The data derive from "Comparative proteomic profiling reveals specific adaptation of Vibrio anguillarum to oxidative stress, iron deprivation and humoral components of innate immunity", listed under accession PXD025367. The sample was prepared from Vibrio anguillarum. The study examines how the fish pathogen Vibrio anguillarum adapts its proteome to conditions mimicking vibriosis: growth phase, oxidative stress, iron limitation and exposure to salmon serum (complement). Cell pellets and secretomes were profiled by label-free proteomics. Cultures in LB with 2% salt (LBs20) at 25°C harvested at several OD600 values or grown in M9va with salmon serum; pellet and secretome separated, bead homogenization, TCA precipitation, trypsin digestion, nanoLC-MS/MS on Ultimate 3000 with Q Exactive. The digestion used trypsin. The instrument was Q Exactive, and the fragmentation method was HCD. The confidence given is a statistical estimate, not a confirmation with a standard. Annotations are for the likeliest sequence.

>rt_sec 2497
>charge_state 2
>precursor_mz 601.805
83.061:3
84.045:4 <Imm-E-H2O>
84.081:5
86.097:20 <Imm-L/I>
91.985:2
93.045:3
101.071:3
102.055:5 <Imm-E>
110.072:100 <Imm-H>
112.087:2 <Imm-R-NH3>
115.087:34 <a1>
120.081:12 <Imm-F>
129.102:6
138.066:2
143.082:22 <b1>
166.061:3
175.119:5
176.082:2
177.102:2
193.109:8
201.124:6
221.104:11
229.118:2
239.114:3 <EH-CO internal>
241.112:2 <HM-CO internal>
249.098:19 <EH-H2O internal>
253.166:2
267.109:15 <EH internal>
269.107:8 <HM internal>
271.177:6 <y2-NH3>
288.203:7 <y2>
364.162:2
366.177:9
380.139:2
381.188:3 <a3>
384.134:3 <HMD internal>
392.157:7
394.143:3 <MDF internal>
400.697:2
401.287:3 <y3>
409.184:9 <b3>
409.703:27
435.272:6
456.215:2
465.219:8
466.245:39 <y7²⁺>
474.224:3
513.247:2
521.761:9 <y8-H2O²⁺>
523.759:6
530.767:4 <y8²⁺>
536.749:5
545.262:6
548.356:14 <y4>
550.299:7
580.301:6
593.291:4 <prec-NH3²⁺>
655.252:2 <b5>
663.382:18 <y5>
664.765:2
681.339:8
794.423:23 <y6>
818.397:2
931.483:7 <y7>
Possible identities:
  (carb)-VEHMDFIRI 85%
  other 15%
Molecular formula: C53H83N15O15S
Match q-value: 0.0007
From protein: Large ribosomal subunit protein bL25 (rplY, A0ABD4QQH2)
Location: 84-92